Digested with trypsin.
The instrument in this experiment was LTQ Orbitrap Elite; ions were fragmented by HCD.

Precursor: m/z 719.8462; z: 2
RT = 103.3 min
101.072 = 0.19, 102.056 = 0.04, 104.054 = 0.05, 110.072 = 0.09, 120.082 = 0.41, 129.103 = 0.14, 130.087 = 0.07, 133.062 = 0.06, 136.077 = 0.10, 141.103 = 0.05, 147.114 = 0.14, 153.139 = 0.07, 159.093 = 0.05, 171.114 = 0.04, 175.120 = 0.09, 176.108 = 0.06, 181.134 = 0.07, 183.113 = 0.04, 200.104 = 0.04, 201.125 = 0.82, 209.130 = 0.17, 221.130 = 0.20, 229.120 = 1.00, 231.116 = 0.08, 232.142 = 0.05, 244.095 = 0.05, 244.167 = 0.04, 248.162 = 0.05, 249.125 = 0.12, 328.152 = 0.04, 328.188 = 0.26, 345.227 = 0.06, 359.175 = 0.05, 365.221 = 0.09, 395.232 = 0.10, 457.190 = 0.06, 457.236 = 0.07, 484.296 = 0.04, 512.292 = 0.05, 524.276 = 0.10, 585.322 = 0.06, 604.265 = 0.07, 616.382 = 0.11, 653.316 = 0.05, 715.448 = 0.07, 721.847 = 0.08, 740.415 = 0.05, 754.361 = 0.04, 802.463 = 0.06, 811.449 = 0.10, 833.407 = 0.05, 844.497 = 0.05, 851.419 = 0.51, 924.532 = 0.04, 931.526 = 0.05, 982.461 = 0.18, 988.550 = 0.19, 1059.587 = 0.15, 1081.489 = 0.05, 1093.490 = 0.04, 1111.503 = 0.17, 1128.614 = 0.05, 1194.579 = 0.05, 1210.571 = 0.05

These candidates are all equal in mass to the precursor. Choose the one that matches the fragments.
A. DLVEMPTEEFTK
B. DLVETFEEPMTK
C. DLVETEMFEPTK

A (DLVEMPTEEFTK).

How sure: secure, 99%
Fragment ions:
- 102.056: imm. E
- 104.054: imm. M
- 120.082: imm. F
- 129.103: y1-H2O
- 130.087: y1-NH3
- 147.114: y1
- 201.125: a2
- 221.130: internal FT-CO
- 229.120: b2
- 231.116: internal FT-H2O
- 248.162: y2
- 249.125: internal FT
- 328.152: internal PTE
- 328.188: b3
- 395.232: y3
- 457.236: b4
- 524.276: y4
- 604.265: internal PTEEF
- 653.316: y5
- 754.361: y6
- 833.407: y7-H2O
- 851.419: y7
- 982.461: y8
- 1093.490: y9-H2O
- 1111.503: y9
- 1210.571: y10